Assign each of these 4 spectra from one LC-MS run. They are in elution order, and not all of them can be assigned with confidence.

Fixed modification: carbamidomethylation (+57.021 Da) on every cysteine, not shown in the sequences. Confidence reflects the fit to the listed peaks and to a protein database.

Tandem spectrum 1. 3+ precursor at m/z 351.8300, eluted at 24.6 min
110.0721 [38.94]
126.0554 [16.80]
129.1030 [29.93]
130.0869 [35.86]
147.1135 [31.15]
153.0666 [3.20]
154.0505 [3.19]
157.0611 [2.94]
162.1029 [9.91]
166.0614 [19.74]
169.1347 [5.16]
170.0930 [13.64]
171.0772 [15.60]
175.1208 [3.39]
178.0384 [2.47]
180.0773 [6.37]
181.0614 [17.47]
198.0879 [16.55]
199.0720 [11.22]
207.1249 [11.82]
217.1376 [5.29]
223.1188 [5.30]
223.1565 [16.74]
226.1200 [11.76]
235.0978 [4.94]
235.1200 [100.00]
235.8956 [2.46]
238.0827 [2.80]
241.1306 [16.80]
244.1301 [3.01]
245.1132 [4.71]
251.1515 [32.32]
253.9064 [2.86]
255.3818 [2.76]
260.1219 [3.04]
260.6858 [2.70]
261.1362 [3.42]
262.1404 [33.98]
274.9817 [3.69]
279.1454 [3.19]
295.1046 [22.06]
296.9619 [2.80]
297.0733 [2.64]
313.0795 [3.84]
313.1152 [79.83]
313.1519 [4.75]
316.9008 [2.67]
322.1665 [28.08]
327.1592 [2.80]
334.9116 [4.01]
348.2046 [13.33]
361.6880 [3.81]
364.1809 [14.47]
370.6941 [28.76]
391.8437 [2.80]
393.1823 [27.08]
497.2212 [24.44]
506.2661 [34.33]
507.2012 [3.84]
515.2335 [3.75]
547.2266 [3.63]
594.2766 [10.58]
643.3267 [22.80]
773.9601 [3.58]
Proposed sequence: (pyro)-QSDPHLMDK
How sure: 90%
Elemental formula: C44H68N12O16S
Backbone bonds with an ion: 7 of 8
Protein: Electroneutral sodium bicarbonate exchanger 1 (SLC4A8, Q2Y0W8)
Protein's organism: Homo sapiens
Marked peaks: 147.1135 -> y1; 262.1404 -> y2; 393.1823 -> y3; 506.2661 -> y4; 643.3267 -> y5; 322.1665 -> y5++; 370.6941 -> y6++; 199.0720 -> b2; 129.1030 -> y1-H2O; 130.0869 -> y1-NH3; 244.1301 -> y2-H2O; 245.1132 -> y2-NH3; 361.6880 -> y6-H2O++; 181.0614 -> b2-H2O; 297.0733 -> b3-NH3; 171.0772 -> a2; 348.2046 -> internal-PHL; 497.2212 -> internal-HLMD; 594.2766 -> internal-PHLMD; 110.0721 -> H immonium

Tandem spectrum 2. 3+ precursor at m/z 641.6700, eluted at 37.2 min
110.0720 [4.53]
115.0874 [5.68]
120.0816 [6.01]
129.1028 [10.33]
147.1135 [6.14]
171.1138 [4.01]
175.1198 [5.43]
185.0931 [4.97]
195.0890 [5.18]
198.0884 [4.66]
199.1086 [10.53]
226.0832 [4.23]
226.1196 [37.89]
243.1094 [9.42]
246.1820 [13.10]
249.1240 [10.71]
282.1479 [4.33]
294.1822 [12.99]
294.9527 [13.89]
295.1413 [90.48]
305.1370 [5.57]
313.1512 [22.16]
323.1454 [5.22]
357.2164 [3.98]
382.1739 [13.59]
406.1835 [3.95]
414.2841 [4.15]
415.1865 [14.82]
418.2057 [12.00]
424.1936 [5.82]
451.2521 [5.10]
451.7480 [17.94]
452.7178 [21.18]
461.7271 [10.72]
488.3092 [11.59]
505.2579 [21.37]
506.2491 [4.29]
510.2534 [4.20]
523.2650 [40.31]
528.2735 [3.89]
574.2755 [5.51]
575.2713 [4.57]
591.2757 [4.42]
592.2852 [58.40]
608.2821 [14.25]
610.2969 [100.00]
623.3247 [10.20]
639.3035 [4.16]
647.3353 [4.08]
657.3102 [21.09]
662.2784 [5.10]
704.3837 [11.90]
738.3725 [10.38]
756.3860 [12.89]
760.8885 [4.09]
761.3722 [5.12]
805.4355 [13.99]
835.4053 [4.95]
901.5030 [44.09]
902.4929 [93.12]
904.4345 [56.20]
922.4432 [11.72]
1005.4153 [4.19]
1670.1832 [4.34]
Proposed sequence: HGQTVSPQSVPTTN(deam)LEVK
How sure: 99%
Elemental formula: C82H135N23O30
Backbone bonds with an ion: 13 of 17
Protein: Electroneutral sodium bicarbonate exchanger 1 (SLC4A8, Q2Y0W8)
Protein's organism: Homo sapiens
Marked peaks: 147.1135 -> y1; 246.1820 -> y2; 488.3092 -> y4; 704.3837 -> y6; 805.4355 -> y7; 902.4929 -> y8; 451.7480 -> y8++; 195.0890 -> b2; 323.1454 -> b3; 424.1936 -> b4; 523.2650 -> b5; 610.2969 -> b6; 835.4053 -> b8; 418.2057 -> b8++; 922.4432 -> b9; 461.7271 -> b9++; 129.1028 -> y1-H2O; 357.2164 -> y3-H2O; 305.1370 -> b3-H2O; 406.1835 -> b4-H2O; 505.2579 -> b5-H2O; 592.2852 -> b6-H2O; 904.4345 -> b9-H2O; 452.7178 -> b9-H2O++; 171.1138 -> internal-PT-CO; 185.0931 -> internal-SP; 199.1086 -> internal-PT; 226.1196 -> internal-PQ; 295.1413 -> internal-SPQ-H2O; 313.1512 -> internal-SPQ; 415.1865 -> internal-PTTN(deam); 657.3102 -> internal-PTTN(deam)LE; 110.0720 -> H immonium

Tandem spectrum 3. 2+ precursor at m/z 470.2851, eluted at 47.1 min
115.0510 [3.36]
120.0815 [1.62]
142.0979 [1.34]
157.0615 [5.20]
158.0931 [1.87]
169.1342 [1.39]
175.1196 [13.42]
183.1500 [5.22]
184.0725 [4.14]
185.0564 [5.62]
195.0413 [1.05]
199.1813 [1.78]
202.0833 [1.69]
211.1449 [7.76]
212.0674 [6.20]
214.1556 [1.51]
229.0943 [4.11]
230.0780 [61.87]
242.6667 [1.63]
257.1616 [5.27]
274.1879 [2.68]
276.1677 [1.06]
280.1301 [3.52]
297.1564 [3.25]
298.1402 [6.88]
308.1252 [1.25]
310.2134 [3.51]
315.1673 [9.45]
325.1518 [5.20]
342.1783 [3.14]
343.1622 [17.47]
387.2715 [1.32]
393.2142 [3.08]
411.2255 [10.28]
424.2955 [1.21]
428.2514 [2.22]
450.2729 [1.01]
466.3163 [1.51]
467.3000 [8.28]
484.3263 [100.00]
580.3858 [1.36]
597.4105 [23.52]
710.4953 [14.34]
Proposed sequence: NN(deam)LIPIVR
How sure: 50%
Also possible: N(deam)NLIPIVR 50%
Protein: Electroneutral sodium bicarbonate exchanger 1 (SLC4A8, Q2Y0W8)
Protein's organism: Homo sapiens
Marked peaks (top candidate): 175.1196 -> y1; 274.1879 -> y2; 387.2715 -> y3; 484.3263 -> y4; 242.6667 -> y4++; 597.4105 -> y5; 710.4953 -> y6; 230.0780 -> b2; 343.1622 -> b3; 158.0931 -> y1-NH3; 257.1616 -> y2-NH3; 466.3163 -> y4-H2O; 467.3000 -> y4-NH3; 580.3858 -> y5-NH3; 212.0674 -> b2-H2O; 325.1518 -> b3-H2O; 202.0833 -> a2; 315.1673 -> a3; 183.1500 -> internal-IP-CO; 211.1449 -> internal-IP; 310.2134 -> internal-PIV

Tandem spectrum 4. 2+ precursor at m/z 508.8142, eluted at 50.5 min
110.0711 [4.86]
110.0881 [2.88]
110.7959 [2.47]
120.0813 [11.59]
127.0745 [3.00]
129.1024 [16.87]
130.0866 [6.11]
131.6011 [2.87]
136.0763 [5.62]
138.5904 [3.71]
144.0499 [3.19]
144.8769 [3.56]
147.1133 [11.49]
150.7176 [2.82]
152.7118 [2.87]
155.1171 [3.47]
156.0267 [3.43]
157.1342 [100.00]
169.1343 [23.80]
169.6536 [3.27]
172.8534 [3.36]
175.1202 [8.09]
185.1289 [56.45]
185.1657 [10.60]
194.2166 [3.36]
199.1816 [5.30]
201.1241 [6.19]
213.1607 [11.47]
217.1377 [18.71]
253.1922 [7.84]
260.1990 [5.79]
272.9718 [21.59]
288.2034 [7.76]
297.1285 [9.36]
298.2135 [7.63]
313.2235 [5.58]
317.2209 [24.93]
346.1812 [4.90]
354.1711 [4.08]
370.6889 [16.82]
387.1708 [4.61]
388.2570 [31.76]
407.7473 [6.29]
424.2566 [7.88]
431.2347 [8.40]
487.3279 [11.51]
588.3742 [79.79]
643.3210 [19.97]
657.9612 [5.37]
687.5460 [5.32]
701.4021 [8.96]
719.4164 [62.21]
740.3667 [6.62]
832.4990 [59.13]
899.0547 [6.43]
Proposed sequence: ALLMTVAGLK
How sure: 99%
Elemental formula: C46H85N11O12S
Backbone bonds with an ion: 8 of 9
Protein: Pecanex-like protein 3 (PCNX3, Q9H6A9)
Protein's organism: Homo sapiens
Marked peaks: 147.1133 -> y1; 260.1990 -> y2; 317.2209 -> y3; 388.2570 -> y4; 487.3279 -> y5; 588.3742 -> y6; 719.4164 -> y7; 832.4990 -> y8; 185.1289 -> b2; 298.2135 -> b3; 129.1024 -> y1-H2O; 130.0866 -> y1-NH3; 701.4021 -> y7-H2O; 407.7473 -> y8-H2O++; 157.1342 -> a2; 201.1241 -> internal-TV; 346.1812 -> internal-LMT

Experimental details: Sample: Homo sapiens. For digestion, trypsin was used. Fragmentation: HCD.